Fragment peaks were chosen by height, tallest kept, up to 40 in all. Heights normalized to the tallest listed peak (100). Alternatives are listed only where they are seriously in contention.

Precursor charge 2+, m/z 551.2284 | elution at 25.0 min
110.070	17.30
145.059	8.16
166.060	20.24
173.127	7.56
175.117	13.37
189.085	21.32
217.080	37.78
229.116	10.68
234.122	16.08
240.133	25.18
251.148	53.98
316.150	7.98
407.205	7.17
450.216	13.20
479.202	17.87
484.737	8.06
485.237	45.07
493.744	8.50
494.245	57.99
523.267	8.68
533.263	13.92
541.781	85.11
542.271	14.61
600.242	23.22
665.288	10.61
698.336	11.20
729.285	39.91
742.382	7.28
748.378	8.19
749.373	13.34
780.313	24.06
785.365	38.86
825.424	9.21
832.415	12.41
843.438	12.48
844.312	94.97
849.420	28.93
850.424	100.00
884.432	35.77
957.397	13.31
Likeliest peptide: GSLDEDM(+15.99)YR (confidence 99%)
Modifications: oxidation on M7
Theoretical neutral mass: 1100.4444 Da
Observed mass: 1100.442 Da
Fragment assignments: y1 +R at 175.117 | y4 +DM(+15.99)Y at 600.242 | y5 +E at 729.285 | y6 +D at 844.312 | y7 +L at 957.397 | y7++ at 479.202 | b2 +GS at 145.059 | y5-CH4SO at 665.288 | y6-CH4SO at 780.313 | b3-H2O at 240.133
Apparently also in the isolation window: SEVSSSTEFK, 2+, precursor 550.76. Ions: b2 at 217.080 | b3 at 316.150 | y6 at 698.336 | y7 at 785.365 | y8 at 884.432

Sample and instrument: The study's record names Yarrowia lipolytica and Rhodotorula toruloides. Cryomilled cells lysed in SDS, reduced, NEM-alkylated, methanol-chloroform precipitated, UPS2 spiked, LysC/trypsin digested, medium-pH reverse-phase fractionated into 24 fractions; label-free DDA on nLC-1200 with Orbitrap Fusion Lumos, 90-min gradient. Sample details: strain: IFO0880; material: cells; method: label-free data-dependent acquisition, Orbitrap Fusion Lumos. The peptides come from proteins digested with trypsin. The fragments were produced by HCD.